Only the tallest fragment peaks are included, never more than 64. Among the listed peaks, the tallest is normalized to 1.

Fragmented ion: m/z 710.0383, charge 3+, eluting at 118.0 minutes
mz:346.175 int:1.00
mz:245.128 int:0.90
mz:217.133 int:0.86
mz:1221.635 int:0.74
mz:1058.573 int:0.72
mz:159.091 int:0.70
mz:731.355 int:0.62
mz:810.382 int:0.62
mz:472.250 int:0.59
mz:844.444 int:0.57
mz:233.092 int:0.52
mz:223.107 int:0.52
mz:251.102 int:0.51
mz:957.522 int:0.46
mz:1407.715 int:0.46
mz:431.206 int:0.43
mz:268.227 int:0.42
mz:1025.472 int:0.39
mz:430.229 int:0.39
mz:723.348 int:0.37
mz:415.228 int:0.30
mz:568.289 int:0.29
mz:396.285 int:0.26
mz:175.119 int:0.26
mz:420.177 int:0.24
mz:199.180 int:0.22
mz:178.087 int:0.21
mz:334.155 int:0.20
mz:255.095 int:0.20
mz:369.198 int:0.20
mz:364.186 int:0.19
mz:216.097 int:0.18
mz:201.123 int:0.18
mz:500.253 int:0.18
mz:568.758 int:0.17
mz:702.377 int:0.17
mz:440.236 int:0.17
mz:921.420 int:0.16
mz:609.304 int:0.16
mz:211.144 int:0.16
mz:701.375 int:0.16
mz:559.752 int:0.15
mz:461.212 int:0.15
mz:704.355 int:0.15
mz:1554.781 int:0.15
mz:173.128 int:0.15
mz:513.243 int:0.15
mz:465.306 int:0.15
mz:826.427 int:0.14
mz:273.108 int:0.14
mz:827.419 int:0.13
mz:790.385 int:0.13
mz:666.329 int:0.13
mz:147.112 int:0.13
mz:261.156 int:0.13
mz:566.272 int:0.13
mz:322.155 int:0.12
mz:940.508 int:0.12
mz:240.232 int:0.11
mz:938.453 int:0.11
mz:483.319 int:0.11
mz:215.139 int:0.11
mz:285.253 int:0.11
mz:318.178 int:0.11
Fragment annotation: {"y1": 175.119, "y2": 369.198, "y3": 440.236, "y4": 568.289, "y5": 731.355, "y6": 844.444, "y7": 957.522, "y8": 1058.573, "y9": 1221.635, "y10": 1407.715, "y10++": 704.355, "y11": 1554.781, "y12++": 826.427, "b2": 251.102, "b3": 364.186, "y6-NH3": 827.419, "y7-NH3": 940.508, "b2-H2O": 233.092, "b3-H2O": 346.175, "a2": 223.107, "SL-CO internal": 173.128, "SL internal": 201.123, "LP internal": 211.144, "TL internal": 215.139, "PF-CO internal": 217.133, "PF internal": 245.128, "FW internal": 334.155, "PFW internal": 431.206, "W immonium": 159.091}
Candidate: YSLLPFWYTLLYQAH(cam)R
Confidence in the match: high, 90%
Lower-ranked matches: none
Calculated monoisotopic mass: 2127.0942 Da; Error: -0.5 ppm; Explained intensity: 61%; Backbone bonds with an ion: 14 of 15; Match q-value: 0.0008; Organism: Homo sapiens

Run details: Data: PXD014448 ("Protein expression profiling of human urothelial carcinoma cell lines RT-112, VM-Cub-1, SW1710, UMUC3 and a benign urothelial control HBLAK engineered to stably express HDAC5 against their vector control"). organism=Homo sapiens. Sample details: strain: HBLAK; material: cultured cells; genotype: empty vector control; health: benign urothelial; medium: CnT-Prime epithelial culture medium. Protein digestion was performed with trypsin. Which instrument and fragmentation? Q Exactive and HCD.